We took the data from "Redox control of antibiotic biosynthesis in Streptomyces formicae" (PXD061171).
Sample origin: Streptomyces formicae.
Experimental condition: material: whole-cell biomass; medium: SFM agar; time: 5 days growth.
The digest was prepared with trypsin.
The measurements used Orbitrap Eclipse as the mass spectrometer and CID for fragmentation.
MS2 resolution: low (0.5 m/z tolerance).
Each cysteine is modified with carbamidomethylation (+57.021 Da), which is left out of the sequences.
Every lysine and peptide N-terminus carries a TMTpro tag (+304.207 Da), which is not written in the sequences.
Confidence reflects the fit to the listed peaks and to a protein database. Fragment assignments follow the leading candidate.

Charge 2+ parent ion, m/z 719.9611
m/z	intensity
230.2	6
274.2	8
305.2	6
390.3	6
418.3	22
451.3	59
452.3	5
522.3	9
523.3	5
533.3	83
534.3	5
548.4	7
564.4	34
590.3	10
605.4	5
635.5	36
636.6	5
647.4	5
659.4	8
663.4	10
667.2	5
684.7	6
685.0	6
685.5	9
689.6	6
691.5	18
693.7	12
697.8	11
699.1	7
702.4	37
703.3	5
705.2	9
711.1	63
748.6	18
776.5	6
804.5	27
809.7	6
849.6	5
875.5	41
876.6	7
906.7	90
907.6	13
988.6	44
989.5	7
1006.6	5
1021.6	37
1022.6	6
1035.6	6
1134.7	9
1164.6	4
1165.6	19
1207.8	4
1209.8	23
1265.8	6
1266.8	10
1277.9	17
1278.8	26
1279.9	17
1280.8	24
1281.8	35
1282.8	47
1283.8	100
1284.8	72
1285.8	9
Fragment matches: 390.3 a1 | 418.3 b1 | 451.3 y1 | 452.3 y1 M+1 | 533.3 b2 | 534.3 b2 M+1 | 564.4 y2 | 590.3 b3 | 635.5 y3 | 636.6 y3 M+1 | 663.4 a4 | 691.5 b4 | 711.1 p-H2O^2+ | 748.6 y4 | 776.5 a5 | 804.5 b5 | 849.6 y5 | 875.5 b6 | 876.6 b6 M+1 | 906.7 y6 | 907.6 y6 M+1 | 988.6 b7 | 989.5 b7 M+1 | 1021.6 y7 | 1022.6 y7 M+1
What it could be:
1. LDGTLALK, 0.99
Elemental formula: C53[13C]14H117N11[15N]4O18
Calculated mass: 1437.9052 Da
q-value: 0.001
Taxon: Streptomyces formicae
Termini: one end was not made by the enzyme